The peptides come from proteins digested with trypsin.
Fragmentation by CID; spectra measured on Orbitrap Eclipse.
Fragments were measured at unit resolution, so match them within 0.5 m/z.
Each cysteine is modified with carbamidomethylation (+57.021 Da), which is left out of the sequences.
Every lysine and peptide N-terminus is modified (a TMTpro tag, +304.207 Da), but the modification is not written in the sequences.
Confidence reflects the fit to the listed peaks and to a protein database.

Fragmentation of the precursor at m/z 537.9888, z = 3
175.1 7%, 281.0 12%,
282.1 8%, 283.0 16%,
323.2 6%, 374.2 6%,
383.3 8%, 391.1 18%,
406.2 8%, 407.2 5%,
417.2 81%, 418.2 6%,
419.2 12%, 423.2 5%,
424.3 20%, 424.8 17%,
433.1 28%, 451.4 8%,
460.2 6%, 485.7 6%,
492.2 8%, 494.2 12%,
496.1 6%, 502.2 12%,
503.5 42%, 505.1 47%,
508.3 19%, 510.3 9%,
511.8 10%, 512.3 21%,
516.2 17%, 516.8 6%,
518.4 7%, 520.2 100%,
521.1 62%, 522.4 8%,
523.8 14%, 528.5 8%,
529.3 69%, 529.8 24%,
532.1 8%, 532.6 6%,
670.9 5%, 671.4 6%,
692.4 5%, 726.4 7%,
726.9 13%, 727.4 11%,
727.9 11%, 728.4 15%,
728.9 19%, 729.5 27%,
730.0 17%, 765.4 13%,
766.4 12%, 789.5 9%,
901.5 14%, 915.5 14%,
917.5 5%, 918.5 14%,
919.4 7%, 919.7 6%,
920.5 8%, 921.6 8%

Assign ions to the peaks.
175.1 [y1] | 765.4 [y7] | 383.3 [y7²⁺] | 921.6 [y8] | 511.8 [y9²⁺] | 406.2 [b1] | 503.5 [b2] | 424.3 [b5²⁺] | 670.9 [b10²⁺] | 532.1 [precursor-H2O³⁺]

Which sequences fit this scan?
TPSTRPPVLSPR (confidence 99%)